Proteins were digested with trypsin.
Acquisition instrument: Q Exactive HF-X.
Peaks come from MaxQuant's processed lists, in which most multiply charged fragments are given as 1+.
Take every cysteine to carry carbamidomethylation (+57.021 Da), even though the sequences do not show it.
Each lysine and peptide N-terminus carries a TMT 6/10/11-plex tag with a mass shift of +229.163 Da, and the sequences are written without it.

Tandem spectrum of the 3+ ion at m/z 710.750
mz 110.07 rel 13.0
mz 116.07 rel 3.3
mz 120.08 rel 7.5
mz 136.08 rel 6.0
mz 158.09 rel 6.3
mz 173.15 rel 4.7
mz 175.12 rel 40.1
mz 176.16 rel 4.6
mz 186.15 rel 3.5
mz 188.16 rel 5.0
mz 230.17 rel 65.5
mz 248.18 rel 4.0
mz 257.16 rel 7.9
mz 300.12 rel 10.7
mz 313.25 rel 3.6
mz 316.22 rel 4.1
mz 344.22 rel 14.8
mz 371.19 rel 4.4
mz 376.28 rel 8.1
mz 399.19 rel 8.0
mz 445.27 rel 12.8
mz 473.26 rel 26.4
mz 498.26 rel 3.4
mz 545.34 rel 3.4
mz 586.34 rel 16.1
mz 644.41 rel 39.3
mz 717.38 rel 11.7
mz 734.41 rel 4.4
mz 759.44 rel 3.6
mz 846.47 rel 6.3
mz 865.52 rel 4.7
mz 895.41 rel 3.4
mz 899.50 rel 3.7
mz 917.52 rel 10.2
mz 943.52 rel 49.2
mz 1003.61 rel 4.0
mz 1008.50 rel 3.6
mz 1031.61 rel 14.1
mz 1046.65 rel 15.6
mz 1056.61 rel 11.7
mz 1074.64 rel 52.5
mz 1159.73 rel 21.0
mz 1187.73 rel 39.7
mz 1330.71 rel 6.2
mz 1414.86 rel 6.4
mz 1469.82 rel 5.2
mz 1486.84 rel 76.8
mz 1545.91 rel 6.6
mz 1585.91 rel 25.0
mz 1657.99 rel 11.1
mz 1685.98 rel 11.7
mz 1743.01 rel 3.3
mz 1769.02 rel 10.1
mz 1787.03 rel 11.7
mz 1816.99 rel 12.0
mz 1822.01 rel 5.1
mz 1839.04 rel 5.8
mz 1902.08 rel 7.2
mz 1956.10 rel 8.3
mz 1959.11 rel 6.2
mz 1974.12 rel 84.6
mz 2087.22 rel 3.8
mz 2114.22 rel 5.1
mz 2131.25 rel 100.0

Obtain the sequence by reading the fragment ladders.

The precursor m/z of 710.750 at charge 3+ translates to a neutral mass of 2129.228 Da.

With water plus a proton (19.018) as the starting point, the y ladder from the C-terminus reads:
y1 175.12: +156.10 = R
y? 545.34: +370.22 = a stretch that the mass alone does not identify
y? 644.41: +99.07 = V
y? 759.44: +115.03 = D
y? 846.47: +87.03 = S
y? 943.52: +97.05 = P
y? 1056.61: +113.09 = L/I
y? 1657.99: +601.38 = a stretch that the mass alone does not identify
y? 1787.03: +129.04 = E
Remaining mass between the last y ion and MH+: 343.21 = N with the terminal +229.16

b ladder from the N-terminus, baseline proton = 1.007:
b1 344.22: +343.21 = N with the terminal +229.16
b2 473.26: +129.04 = E
b3 586.34: +113.08 = L/I
b4 717.38: +131.04 = M
b5 1074.64: +357.26 = K(+229.16)
b6 1187.73: +113.09 = L/I
b? 1486.84: +299.11 = a stretch that the mass alone does not identify
b? 1585.91: +99.07 = V

What the steps support is NELMKLPSDV{370.22}R; they leave the rest open. I and L are not distinguished.

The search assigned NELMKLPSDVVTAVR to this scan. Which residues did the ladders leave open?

370.22: VTAV, 370.222 by calculation
Its calculated mass is 2129.228 Da, and the precursor gives 2129.228.

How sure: confident
What each peak is: 158.09 y1-NH3 | 175.12 y1 | 230.17 whole tag | 257.16 y2-NH3 | 300.12 internal PSD | 316.22 a1 | 344.22 b1 | 399.19 internal PSDV | 445.27 a2 | 473.26 b2 | 498.26 internal PSDVV | 545.34 y5 | 586.34 b3 | 644.41 y6 | 717.38 b4 | 759.44 y7 | 846.47 y8 | 943.52 y9 | 1046.65 a5 | 1056.61 y10 | 1074.64 b5 | 1159.73 a6 | 1187.73 b6 | 1469.82 b9-NH3 | 1486.84 b9 | 1585.91 b10 | 1657.99 y13 | 1787.03 y14 | 1839.04 b13-H2O